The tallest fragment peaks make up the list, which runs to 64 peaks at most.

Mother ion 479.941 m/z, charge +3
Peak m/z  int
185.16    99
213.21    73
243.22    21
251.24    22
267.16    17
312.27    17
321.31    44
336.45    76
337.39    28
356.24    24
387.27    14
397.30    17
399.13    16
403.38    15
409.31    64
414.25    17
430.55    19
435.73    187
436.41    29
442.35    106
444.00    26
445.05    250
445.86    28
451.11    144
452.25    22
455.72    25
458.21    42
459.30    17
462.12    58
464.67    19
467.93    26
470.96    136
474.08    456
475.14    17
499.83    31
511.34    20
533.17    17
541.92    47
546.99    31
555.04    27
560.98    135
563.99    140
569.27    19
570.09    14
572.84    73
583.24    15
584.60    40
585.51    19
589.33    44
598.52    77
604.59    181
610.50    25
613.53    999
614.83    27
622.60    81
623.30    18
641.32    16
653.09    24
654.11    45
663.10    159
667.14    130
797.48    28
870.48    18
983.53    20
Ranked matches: {"IVVKELDREIHS": "99%"}
Modifications: none
Formula: C63H108N18O20
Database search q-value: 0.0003
Species: Homo sapiens
Observed mass: 1436.801 Da
Ions assigned:
185.16 a2
213.21 b2
321.31 y5^2+
356.24 y3
435.73 y7^2+
442.35 y11^3+
445.05 b11^3+
474.08 prec-H2O^3+
499.83 y8^2+
541.92 b9^2+
563.99 y9^2+
598.52 b10^2+
604.59 y10-H2O^2+
613.53 y10^2+
663.10 y11^2+
667.14 b11^2+
797.48 b7

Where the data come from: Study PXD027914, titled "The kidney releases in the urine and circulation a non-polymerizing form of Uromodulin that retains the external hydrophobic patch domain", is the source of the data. organism=Homo sapiens. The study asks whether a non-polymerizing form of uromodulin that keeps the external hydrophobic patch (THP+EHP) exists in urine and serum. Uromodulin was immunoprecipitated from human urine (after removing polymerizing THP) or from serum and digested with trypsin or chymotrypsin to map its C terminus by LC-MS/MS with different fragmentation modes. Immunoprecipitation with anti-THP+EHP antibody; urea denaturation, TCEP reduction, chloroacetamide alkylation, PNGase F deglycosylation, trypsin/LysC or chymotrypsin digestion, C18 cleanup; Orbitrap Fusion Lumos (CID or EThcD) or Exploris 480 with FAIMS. Conditions of this sample: method: Orbitrap Fusion Lumos, chymotrypsin digest, CID. Digestion was done with chymotrypsin. The fragments were produced by CID. Low-resolution MS/MS; allow 0.5 m/z on fragment masses.